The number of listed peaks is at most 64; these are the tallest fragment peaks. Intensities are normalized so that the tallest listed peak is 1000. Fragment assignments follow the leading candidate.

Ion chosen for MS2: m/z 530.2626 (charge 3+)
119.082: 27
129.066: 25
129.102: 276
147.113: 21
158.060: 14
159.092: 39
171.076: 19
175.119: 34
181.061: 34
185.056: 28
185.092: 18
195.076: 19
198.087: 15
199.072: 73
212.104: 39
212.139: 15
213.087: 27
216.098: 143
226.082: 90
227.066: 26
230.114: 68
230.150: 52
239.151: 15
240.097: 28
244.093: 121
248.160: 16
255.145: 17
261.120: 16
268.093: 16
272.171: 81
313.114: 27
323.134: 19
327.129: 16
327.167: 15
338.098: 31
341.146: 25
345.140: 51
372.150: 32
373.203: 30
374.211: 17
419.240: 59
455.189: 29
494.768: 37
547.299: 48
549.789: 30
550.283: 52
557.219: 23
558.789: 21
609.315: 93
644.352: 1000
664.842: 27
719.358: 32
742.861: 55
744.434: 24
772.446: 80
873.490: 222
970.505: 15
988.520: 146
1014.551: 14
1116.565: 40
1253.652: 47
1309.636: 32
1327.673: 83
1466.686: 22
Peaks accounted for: 175.119 -> y1 +R, 272.171 -> y2 +P, 419.240 -> y3 +F, 547.299 -> y4 +Q, 644.352 -> y5 +P, 772.446 -> y6 +K, 873.490 -> y7 +T, 988.520 -> y8 +D, 494.768 -> y8 2+, 1116.565 -> y9 +Q, 558.789 -> y9 2+, 609.315 -> y10 2+ +T, 244.093 -> b2 +NE, 372.150 -> b3 +Q, 255.145 -> y2-NH3, 970.505 -> y8-H2O, 549.789 -> y9-H2O 2+, 550.283 -> y9-NH3 2+, 1327.673 -> y11-H2O, 664.842 -> y11-NH3 2+, 226.082 -> b2-H2O, 227.066 -> b2-NH3, 455.189 -> b4-H2O, 216.098 -> a2, 212.104 -> internal QT-H2O, 212.139 -> internal TK-H2O, 230.114 -> internal QT, 230.150 -> internal TK, 327.129 -> internal TQD-H2O, 345.140 -> internal TQD
Shortlist:
1. NEQTQDTKPQFPR (99%)
Mods: none
Calculated monoisotopic mass: 1587.7641 Da
Bond coverage: 11 of 12
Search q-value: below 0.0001
Protein match: Replication protein A subunit (SMACR_03113, A0A8S9A2D6)

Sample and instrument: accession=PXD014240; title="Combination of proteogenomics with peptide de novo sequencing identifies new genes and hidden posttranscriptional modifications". The sample comes from Sordaria macrospora. The sample: strain: R19027 (wild type); genotype: wild type; genome: PRJNA391581; material: mycelium; time: 7 days; medium: BMM liquid medium; method: trypsin digestion, pH 8. The digest was prepared with trypsin.